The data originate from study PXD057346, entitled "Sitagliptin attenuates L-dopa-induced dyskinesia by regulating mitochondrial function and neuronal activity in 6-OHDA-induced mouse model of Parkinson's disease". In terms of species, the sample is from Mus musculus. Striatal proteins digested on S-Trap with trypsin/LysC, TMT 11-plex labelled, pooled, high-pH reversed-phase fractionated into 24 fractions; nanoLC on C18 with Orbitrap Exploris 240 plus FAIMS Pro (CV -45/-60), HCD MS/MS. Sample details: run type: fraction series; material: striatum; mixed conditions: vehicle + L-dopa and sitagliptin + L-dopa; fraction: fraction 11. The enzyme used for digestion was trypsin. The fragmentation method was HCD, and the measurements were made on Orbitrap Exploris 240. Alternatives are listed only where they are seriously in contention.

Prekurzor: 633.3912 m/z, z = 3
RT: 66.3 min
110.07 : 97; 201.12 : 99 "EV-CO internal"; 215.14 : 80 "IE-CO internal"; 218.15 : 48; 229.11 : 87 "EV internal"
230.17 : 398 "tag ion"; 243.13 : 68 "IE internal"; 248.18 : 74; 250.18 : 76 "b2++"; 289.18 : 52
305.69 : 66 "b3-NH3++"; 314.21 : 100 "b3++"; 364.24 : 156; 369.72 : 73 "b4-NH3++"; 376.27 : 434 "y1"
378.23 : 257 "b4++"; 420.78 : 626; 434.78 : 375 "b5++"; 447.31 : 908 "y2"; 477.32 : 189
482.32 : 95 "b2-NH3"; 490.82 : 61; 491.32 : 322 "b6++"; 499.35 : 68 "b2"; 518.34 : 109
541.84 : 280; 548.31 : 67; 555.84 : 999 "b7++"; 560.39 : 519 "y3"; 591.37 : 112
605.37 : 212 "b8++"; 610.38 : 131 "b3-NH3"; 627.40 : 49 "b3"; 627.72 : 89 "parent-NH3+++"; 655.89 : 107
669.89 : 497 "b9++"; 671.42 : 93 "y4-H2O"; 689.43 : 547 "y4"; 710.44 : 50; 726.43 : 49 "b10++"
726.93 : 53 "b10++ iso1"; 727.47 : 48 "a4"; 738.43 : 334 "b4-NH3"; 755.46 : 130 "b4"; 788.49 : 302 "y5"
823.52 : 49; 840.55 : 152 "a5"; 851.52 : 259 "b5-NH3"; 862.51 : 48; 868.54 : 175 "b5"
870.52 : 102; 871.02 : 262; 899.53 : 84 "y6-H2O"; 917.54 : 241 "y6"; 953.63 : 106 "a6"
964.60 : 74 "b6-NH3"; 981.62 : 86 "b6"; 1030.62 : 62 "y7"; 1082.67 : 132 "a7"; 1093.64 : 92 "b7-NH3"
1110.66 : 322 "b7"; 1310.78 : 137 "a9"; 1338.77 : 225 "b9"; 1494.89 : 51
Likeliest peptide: [TMT6plex]-LRQQLIEVEIAK[TMT6plex] (0.99)
Mods: a TMT 6/10/11-plex tag on the N-terminus and a TMT 6/10/11-plex tag on K12
Elemental formula: C80[13C]8H154N20[15N]2O23
Calculated mass: 1897.1766 Da
Explained intensity: 79%
Bonds covered: 10 of 11
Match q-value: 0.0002
From protein: Microtubule cross-linking factor 3 (Mtcl3, Q6NZL0)
Residues: 470-481
Protein's organism: Mus musculus
Neutral mass: 1897.152 Da
Residues whose order the peaks leave open: L1-R2